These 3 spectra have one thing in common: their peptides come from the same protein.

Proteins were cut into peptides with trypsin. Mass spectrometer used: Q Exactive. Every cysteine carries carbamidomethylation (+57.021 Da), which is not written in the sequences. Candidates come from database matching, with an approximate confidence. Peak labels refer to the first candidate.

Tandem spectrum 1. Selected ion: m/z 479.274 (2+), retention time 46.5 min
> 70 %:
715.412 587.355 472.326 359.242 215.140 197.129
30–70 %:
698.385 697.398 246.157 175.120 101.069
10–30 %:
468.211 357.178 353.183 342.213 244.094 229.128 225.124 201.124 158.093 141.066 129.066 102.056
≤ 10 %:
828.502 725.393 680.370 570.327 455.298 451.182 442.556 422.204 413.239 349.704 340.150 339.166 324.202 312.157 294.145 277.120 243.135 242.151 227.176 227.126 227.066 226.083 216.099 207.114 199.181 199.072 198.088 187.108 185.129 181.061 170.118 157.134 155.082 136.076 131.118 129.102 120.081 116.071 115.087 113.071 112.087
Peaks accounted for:
175.120: y1 +R
246.157: y2 +A
359.242: y3 +L
472.326: y4 +I
587.355: y5 +D
715.412: y6 +Q
828.502: y7 +L
243.135: b2 +EL
158.093: y1-NH3
229.128: y2-NH3
342.213: y3-NH3
455.298: y4-NH3
570.327: y5-NH3
697.398: y6-H2O
698.385: y6-NH3
225.124: b2-H2O
353.183: b3-H2O
468.211: b4-H2O
102.056: a1
215.140: a2
157.134: int LA-CO
185.129: int LA
199.181: int IL-CO
216.099: int QD-CO
227.176: int IL
242.151: int LQ
244.094: int QD
357.178: int LQD
413.239: int DILA
112.087: R-NH3 immonium
Best hit: ELQDILAR 99%

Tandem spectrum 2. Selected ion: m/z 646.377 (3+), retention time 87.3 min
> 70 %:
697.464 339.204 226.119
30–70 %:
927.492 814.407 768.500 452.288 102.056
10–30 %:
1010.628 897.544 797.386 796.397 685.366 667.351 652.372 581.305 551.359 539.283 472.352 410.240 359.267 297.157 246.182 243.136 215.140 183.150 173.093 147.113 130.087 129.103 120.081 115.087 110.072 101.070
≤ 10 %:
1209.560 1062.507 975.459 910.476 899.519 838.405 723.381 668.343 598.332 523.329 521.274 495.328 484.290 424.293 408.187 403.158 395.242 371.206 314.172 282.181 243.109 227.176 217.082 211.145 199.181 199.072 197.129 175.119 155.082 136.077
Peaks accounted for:
147.113: y1 +K
246.182: y2 +V
359.267: y3 +L
472.352: y4 +L
697.464: y6 +PQ
768.500: y7 +A
897.544: y8 +E
1010.628: y9 +L
371.206: b3 +KNQ
484.290: b4 +L
598.332: b5 +N
685.366: b6 +S
814.407: b7 +E
927.492: b8 +I
129.103: y1-H2O
130.087: y1-NH3
226.119: b2-NH3
581.305: b5-NH3
667.351: b6-H2O
668.343: b6-NH3
796.397: b7-H2O
797.386: b7-NH3
199.072: int SE-H2O
199.181: int IL-CO
215.140: int EI-CO
217.082: int SE
227.176: int IL
243.109: int NQ
243.136: int EI
297.157: int APQ
314.172: int LEA
339.204: int PQL
410.240: int APQL
452.288: int PQLL
551.359: int PQLLV
101.070: Q immonium
102.056: E immonium
Best hit: KNQLNSEILEAPQLLVK 99%

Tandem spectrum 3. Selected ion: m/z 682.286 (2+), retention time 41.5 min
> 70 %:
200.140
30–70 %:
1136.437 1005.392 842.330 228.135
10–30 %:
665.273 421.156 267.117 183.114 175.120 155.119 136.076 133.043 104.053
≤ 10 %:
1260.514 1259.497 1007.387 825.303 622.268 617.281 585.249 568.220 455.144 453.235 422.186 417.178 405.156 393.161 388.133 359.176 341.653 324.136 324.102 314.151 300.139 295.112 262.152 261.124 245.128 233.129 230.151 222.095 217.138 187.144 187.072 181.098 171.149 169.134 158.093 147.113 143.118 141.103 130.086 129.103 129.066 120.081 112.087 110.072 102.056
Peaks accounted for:
175.120: y1 +R
262.152: y2 +S
422.186: y3 +C
585.249: y4 +Y
341.653: y5^2 +P
842.330: y6 +C
1005.392: y7 +Y
1136.437: y8 +M
228.135: b2 +NI
359.176: b3 +M
158.093: y1-NH3
245.128: y2-NH3
405.156: y3-NH3
568.220: y4-NH3
665.273: y5-NH3
825.303: y6-NH3
200.140: a2
233.129: int PY-CO
261.124: int PY
267.117: int MY-CO
295.112: int MY
324.102: int YC
421.156: int YCP
455.144: int MYC
104.053: M immonium
112.087: R-NH3 immonium
133.043: C(cam) immonium
136.076: Y immonium
Best hit: NIMYCPYCSR 99%

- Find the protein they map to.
  C4-type zinc ribbon domain-containing protein (HMPREF9195_02183, A0AA87NQI1, Treponema medium).

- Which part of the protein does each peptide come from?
  ELQDILAR (12-19), KNQLNSEILEAPQLLVK (20-36), NIMYCPYCSR (221-230).

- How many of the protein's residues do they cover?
  A total of 35 of 274 residues (13%).